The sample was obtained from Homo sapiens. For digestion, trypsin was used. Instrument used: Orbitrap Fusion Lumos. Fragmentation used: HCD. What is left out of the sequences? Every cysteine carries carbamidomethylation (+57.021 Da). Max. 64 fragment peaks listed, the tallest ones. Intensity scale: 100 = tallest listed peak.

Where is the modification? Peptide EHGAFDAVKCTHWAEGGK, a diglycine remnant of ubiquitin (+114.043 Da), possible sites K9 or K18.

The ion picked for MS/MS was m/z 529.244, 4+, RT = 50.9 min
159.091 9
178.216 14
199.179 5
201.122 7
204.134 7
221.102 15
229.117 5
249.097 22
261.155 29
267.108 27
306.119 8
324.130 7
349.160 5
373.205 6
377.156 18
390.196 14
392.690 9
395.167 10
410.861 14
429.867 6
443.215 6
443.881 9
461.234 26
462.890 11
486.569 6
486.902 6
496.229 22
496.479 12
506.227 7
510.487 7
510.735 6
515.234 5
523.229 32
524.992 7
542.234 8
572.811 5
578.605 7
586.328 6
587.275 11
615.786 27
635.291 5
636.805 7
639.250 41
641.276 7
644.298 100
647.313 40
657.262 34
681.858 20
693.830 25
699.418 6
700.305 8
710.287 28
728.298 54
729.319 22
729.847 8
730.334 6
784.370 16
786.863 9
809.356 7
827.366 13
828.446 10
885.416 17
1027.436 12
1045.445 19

It is K9, and not K18, that fits y5 at 461.234, y9(2+) at 523.229 and y6 at 647.313. The modification is located at K9, i.e. EHGAFDAVK[+114.0429]CTHWAEGGK.

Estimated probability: 99%
Peak annotations: 159.091 = imm(W); 204.134 = y2; 249.097 = b2-H2O; 261.155 = y3; 267.108 = b2; 306.119 = b3-H2O; 324.130 = b3; 377.156 = b4-H2O; 390.196 = y4; 392.690 = y7(2+); 395.167 = b4; 429.867 = y10(3+); 443.215 = y8(2+); 461.234 = y5; 462.890 = y11(3+); 486.569 = y12(3+); 486.902 = y12(3+) isotope; 496.229 = int(THWA); 523.229 = y9(2+); 542.234 = b5; 635.291 = y10-H2O(2+); 639.250 = b6-H2O; 644.298 = y10(2+); 647.313 = y6; 657.262 = b6; 693.830 = y11(2+); 700.305 = a7; 710.287 = b7-H2O; 728.298 = b7; 784.370 = y7; 786.863 = y13(2+); 809.356 = b8-H2O; 827.366 = b8; 885.416 = y8; 1027.436 = y9-H2O; 1045.445 = y9